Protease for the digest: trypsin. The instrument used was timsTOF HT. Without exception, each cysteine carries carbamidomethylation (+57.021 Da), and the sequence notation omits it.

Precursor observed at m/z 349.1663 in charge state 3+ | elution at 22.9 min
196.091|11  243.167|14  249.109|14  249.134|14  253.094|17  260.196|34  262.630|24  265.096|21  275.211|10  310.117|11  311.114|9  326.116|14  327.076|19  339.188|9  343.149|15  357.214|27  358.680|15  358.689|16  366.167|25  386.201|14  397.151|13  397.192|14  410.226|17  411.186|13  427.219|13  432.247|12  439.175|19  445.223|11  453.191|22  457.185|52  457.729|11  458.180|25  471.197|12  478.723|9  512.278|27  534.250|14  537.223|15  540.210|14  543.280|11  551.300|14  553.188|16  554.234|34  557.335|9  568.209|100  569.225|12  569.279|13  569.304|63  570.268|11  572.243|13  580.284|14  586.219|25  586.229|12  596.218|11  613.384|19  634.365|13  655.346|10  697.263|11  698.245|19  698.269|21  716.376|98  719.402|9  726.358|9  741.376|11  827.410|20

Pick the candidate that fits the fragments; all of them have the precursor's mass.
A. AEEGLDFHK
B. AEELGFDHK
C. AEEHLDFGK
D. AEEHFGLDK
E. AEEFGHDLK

E fits best. Ion matches (b and y): 2 for A, 2 for B, 3 for C, 3 for D and 5 for E.

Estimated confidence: strong
Identified fragments:
  243.167 y2-NH3
  260.196 y2
  310.117 internal-GHD
  357.214 y3-H2O
  358.689 y6(2+)
  457.185 internal-FGHD
  471.197 internal-EFGH
  478.723 y8-H2O(2+)
  512.278 y4
  551.300 y5-H2O
  569.304 y5
  716.376 y6
  827.410 y7-H2O